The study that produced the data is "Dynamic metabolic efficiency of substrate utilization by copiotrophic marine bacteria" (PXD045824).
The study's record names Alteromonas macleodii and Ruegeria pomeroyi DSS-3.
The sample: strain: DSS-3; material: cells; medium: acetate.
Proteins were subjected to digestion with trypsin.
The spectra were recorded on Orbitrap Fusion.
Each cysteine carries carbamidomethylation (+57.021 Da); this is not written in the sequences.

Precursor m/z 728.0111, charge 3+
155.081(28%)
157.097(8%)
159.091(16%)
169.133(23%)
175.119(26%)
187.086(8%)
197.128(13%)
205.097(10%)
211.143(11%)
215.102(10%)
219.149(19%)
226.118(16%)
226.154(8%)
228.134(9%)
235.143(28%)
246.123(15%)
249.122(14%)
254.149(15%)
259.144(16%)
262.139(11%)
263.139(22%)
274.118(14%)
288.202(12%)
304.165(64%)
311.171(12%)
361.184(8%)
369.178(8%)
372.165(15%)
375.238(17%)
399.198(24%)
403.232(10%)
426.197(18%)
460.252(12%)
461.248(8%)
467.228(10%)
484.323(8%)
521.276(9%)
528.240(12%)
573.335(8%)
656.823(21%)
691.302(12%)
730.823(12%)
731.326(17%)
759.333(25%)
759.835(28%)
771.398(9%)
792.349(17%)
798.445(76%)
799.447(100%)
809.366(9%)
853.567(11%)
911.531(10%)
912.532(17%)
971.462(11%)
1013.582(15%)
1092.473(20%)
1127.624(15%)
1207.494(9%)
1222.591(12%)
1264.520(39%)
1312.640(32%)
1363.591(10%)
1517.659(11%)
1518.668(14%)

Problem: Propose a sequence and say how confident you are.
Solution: VGFVYVGPVGDGGWTYEHDK
Probability: 99%

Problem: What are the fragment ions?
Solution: 157.097 b2 | 159.091 W immonium | 254.149 internal VGP | 262.139 y2 | 304.165 b3 | 311.171 internal GPVG | 369.178 internal PVGD | 375.238 a4 | 399.198 y3 | 403.232 b4 | 426.197 internal PVGDG | 467.228 internal GFVY | 528.240 y4 | 691.302 y5 | 730.823 y13^2 | 731.326 y13^2 M+1 | 759.333 y14^2 | 759.835 y14^2 M+1 | 792.349 y6 | 1092.473 y9 | 1207.494 y10 | 1264.520 y11 | 1363.591 y12 | 1517.659 y14 | 1518.668 y14 M+1